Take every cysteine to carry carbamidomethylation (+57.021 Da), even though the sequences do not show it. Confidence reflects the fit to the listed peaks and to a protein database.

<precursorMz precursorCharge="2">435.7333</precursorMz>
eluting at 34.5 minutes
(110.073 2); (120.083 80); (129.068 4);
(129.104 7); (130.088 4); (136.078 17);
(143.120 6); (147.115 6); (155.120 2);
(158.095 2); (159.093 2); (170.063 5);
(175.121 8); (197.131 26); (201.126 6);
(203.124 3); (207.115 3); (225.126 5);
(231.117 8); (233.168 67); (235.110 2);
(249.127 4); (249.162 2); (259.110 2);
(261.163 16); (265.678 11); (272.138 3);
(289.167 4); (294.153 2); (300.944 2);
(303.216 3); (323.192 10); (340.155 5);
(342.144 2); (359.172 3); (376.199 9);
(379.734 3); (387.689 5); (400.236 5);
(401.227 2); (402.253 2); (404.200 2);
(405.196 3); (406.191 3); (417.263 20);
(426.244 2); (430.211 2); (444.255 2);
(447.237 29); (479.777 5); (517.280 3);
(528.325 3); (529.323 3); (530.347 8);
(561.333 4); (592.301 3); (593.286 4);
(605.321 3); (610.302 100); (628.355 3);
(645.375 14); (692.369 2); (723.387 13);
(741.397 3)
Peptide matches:
1) FLYASNR (0.99)
Modifications: none
Elemental formula: C40H59N11O11
Theoretical neutral mass: 869.4396 Da
Precursor error: +14.3 ppm
Share of listed intensity explained: 61%
Cleavages seen: 6 of 6
Neutral mass: 869.452 Da
Fragment matches: 120.08 (F immonium); 136.08 (Y immonium); 158.10 (y1-NH3+); 175.12 (y1+); 207.12 (int YA-CO); 233.17 (a2+); 235.11 (int YA); 261.16 (b2+); 272.14 (y2-NH3+); 289.17 (y2+); 359.17 (y3-NH3+); 376.20 (y3+); 430.21 (y4-NH3+); 447.24 (y4+); 610.30 (y5+); 723.39 (y6+)

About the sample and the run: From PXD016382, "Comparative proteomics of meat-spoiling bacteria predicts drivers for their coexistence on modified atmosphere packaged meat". Conditions of this sample: material: bacterial cells; medium: meat simulation medium; time: exponential growth phase. The protease used was trypsin. Data were collected with HCD fragmentation on Q Exactive HF-X.